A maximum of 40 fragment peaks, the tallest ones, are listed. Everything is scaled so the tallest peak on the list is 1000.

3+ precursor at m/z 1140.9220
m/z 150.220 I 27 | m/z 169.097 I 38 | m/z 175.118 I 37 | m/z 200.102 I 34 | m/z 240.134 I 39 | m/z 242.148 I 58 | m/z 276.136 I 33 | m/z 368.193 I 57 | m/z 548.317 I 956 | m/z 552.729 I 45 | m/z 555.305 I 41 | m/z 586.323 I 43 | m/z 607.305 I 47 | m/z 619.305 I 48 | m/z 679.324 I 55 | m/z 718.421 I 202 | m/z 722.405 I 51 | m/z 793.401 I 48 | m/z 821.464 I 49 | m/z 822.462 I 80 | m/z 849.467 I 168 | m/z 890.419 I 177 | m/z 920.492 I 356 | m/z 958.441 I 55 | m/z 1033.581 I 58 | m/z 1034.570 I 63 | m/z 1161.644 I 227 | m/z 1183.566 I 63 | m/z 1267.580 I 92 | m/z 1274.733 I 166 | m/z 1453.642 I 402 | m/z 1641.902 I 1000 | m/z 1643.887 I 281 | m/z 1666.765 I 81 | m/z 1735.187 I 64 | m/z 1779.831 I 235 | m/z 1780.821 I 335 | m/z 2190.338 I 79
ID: LQVEHPCTEMVADVNLPAAQLQIAMGIPLYR 90%
Calculated mass: 3419.7404 Da | Bond coverage: 13 of 30 | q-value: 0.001 | Neutral mass: 3419.744 Da | Order taken from the database: L1-Q2, V3-V11, A12-D13, V14-N15, P17-Q20, G26-I27, P28-Y30
Ion assignments: {"int. PA": 169.10, "y1": 175.12, "int. AQ": 200.10, "int. PAA": 240.13, "b2": 242.15, "int. PAAQ": 368.19, "y4": 548.32, "y6": 718.42, "y15^2": 821.46, "y7": 849.47, "b16^2": 890.42, "y8": 920.49, "y9": 1033.58, "y10": 1161.64, "b11": 1267.58, "y11": 1274.73, "b13": 1453.64, "y15": 1641.90, "b15": 1666.77, "b16": 1779.83, "b16+i": 1780.82}

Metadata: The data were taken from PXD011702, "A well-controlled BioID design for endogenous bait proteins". In terms of species, the sample is from Homo sapiens. The sample: strain: HCT116; material: cells; treatment: doxorubicin and biotin; dose: doxorubicin 1 µM; biotin 50 µM; time: 24 h; medium: McCoy's 5A with dialyzed FBS; extract: streptavidin enrichment of biotinylated proteins. The digesting enzyme was trypsin. The data come from Q Exactive. Charge deconvolution was applied to those fragments whose charge was readable.